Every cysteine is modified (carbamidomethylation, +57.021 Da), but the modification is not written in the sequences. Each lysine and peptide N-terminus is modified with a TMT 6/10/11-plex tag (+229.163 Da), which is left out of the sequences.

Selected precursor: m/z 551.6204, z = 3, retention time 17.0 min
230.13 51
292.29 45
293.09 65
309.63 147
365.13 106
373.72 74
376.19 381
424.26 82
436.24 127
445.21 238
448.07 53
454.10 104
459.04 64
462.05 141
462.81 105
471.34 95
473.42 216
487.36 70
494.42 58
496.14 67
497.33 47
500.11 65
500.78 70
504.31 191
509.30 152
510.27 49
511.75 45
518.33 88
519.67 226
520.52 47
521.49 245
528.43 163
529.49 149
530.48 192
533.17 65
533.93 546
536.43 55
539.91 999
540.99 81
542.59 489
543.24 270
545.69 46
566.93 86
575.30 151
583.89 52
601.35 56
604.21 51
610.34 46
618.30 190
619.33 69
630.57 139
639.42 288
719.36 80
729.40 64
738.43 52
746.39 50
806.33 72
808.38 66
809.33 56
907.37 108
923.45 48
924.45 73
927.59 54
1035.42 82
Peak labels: 376.19 = y1 +K, 504.31 = y2 +Q, 618.30 = y3 +N, 309.63 = y3++, 746.39 = y4 +Q, 373.72 = y4++, 424.26 = y5++ +T, 719.36 = b5, 806.33 = b6 +S, 907.37 = b7 +T, 454.10 = b7++, 1035.42 = b8 +Q, 518.33 = b8++, 575.30 = b9++ +N, 639.42 = b10++ +Q, 601.35 = y3-NH3, 729.40 = y4-NH3, 445.21 = b7-H2O++, 509.30 = b8-H2O++, 619.33 = y3 isotope
Peptide call: TDASDSTQNQK
Confidence in the match: 90%
Other candidates: EQMECQLEK (5%)
More than one peptide fits the precursor and some of the fragments.
Mods: only the fixed ones
Molecular formula: C61[13C]8H115N17[15N]2O27
Monoisotopic mass: 1651.8419 Da
Error: -1.5 ppm
Share of listed intensity explained: 31%
Stretches of unproven order: T1-D5

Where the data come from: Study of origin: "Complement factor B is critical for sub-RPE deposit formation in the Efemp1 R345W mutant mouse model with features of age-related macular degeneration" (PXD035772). Sample: Mus musculus. Proteolytic enzyme: trypsin. Instrument and fragmentation method: Orbitrap Fusion Lumos, CID. Low-resolution MS/MS; allow 0.5 m/z on fragment masses.